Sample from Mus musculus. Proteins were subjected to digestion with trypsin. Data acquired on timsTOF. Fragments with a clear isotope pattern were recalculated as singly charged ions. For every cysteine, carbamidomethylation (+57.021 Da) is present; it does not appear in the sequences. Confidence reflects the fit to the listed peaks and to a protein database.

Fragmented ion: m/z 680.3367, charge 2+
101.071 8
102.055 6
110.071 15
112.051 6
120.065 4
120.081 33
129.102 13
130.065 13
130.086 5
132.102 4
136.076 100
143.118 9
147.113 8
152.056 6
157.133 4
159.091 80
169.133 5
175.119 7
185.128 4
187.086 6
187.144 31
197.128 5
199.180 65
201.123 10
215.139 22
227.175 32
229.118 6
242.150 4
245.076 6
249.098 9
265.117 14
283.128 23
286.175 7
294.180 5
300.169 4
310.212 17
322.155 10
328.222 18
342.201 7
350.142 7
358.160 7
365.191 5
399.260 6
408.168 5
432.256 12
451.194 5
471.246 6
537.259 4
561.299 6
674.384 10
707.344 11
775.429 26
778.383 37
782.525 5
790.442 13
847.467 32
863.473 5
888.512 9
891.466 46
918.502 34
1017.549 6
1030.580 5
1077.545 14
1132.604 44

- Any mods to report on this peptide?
  None to report.

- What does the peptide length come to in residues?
  It has 12 residues.

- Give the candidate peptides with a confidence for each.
  NLHGDGIALWYT (near certain, 98%)

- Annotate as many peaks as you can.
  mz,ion
102.055,y1-H2O
110.071,imm(H)
120.065,y1
136.076,imm(Y)
159.091,imm(W)
242.150,internal GIA
265.117,y2-H2O
283.128,y2
365.191,b3
451.194,y3-H2O
707.344,b7
778.383,b8
863.473,a9
891.466,b9
1077.545,b10

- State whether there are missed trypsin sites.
  There are none.

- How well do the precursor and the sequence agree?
  Theoretical m/z 680.3382; mass error -2.2 ppm.

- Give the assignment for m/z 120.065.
  Peak m/z 120.065 -> y1: the last residue (T), charge 1+.